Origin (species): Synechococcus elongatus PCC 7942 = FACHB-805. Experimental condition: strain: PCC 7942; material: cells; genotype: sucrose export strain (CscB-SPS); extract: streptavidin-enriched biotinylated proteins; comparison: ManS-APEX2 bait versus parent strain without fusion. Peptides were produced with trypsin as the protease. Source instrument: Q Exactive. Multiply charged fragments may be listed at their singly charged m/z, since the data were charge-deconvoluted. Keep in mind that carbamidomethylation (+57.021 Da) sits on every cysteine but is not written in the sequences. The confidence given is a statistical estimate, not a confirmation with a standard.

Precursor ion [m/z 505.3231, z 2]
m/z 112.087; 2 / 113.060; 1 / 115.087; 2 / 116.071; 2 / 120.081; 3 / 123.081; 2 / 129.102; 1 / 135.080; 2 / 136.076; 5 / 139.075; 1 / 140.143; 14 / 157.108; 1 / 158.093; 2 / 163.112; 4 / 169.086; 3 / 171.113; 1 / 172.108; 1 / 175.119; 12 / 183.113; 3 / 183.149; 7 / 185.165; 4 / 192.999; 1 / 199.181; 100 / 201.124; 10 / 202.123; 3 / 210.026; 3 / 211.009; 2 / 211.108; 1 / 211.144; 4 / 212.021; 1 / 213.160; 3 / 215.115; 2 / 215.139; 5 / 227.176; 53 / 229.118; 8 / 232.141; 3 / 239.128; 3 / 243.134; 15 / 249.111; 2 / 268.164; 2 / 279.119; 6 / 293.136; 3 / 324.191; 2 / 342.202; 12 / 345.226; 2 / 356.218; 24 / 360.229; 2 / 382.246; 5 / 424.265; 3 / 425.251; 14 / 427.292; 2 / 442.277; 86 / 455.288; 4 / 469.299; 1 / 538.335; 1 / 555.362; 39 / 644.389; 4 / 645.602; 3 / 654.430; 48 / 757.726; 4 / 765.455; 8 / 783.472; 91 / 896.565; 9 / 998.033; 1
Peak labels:
m/z 175.119: y1
m/z 232.141: y2
m/z 345.226: y3
m/z 442.277: y4
m/z 555.362: y5
m/z 654.430: y6
m/z 783.472: y7
m/z 896.565: y8
m/z 227.176: b2
m/z 356.218: b3
m/z 455.288: b4
m/z 157.108: y1-H2O
m/z 158.093: y1-NH3
m/z 215.115: y2-NH3
m/z 424.265: y4-H2O
m/z 425.251: y4-NH3
m/z 538.335: y5-NH3
m/z 199.181: a2
m/z 427.292: a4
m/z 171.113: int(LG)
m/z 183.149: int(IP-CO)
m/z 185.165: int(VI-CO)
m/z 201.124: int(EV-CO)
m/z 211.108: int(EV-H2O)
m/z 211.144: int(IP)
m/z 213.160: int(VI)
m/z 215.139: int(LE-CO)
m/z 229.118: int(EV)
m/z 243.134: int(LE)
m/z 268.164: int(PLG)
m/z 324.191: int(LEV-H2O)
m/z 342.202: int(LEV)
m/z 112.087: Imm-R-NH3
Proposed sequence: LLEVIPLGR
ID confidence: almost certain
Molecular formula: C47H84N12O12 | Mass error: -1.5 ppm | Intensity explained: 86% | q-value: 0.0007 | Species: Synechococcus elongatus | Residues whose order the peaks leave open: none